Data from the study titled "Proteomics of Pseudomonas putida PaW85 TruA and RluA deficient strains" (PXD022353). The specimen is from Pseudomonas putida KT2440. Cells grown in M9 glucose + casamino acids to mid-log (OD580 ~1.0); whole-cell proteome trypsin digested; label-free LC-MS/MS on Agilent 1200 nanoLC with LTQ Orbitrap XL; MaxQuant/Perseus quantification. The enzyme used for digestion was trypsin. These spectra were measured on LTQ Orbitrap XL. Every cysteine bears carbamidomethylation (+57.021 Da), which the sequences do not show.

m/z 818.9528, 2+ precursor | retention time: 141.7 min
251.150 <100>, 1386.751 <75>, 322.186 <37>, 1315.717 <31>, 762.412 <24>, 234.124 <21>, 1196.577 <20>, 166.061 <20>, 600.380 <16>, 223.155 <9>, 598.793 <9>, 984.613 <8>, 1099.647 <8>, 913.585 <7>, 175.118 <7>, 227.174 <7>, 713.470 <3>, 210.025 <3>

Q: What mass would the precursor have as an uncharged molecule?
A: From (m/z − 1.00728) × 2 we get 1635.891 Da.

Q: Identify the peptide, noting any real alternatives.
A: LHASEDASLIGGVVIR
Match probability: 99%
Alternative assignments: none

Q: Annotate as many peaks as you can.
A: 175.118 -> y(1) | 600.380 -> y(6) | 713.470 -> y(7) | 913.585 -> y(9) | 984.613 -> y(10) | 1099.647 -> y(11) | 1315.717 -> y(13) | 1386.751 -> y(14) | 762.412 -> y(15)^2 | 251.150 -> b(2) | 322.186 -> b(3) | 223.155 -> a(2) | 227.174 -> int. LI